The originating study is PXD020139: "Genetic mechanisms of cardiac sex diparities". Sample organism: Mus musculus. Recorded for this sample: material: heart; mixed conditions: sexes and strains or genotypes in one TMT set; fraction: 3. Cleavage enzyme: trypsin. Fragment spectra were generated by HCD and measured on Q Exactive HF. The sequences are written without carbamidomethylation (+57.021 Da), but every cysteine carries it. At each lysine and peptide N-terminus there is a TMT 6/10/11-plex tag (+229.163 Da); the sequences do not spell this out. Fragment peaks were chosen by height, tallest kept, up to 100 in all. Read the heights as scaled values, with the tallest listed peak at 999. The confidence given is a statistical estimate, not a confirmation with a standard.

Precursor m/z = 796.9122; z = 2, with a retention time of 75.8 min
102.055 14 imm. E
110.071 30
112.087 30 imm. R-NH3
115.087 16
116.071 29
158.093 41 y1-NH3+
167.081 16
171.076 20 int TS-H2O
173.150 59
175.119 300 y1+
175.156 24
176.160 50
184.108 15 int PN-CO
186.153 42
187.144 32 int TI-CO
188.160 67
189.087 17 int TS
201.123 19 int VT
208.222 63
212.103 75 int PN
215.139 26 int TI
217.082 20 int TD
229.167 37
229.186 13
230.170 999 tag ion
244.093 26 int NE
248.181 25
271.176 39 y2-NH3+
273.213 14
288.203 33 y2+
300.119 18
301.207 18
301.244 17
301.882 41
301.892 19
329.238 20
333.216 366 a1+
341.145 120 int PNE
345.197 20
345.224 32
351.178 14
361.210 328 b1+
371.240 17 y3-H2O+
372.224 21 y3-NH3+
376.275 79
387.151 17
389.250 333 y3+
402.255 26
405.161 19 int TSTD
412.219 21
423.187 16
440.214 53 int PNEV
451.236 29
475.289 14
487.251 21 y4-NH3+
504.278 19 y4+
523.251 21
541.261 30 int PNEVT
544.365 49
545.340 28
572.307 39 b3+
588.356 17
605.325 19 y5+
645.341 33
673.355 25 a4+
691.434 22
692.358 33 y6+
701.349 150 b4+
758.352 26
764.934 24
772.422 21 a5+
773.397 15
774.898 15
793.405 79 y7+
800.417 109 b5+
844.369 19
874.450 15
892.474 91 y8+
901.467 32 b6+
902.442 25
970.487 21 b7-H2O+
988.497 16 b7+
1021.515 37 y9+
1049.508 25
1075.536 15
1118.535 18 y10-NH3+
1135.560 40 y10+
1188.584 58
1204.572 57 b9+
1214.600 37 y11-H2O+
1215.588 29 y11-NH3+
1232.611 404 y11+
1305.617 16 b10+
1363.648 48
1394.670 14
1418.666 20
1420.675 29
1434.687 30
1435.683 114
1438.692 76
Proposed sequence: MPNEVTSTDTIR
Match confidence: very high, 99%
Mods: only the fixed ones
Elemental formula: C63[13C]4H114N17[15N]O24S
Calculated mass: 1591.8079 Da
Precursor mass error: +1.2 ppm
Share of listed intensity explained: 73%
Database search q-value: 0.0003